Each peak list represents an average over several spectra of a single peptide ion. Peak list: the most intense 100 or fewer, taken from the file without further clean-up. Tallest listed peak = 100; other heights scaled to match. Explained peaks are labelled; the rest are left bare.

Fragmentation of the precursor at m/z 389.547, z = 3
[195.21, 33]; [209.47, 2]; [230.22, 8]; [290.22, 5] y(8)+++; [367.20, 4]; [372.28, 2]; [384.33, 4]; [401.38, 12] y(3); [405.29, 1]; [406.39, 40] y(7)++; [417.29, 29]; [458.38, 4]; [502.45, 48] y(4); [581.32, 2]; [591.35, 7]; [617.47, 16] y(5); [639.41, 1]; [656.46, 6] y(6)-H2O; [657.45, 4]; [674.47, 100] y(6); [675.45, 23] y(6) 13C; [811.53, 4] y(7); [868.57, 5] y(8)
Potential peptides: {"GQLGHGDTLLR": "99%"}
Mods: none
Chemical formula: C49H83N17O16
Theoretical neutral mass: 1165.6204 Da
Backbone bonds with an ion: 6 of 10
Order not shown by the fragments: G1-L3, L9-R11

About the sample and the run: The sample under study is from Zea mays. Fragment ions were generated by HCD. MS2 resolution: low (0.5 m/z tolerance).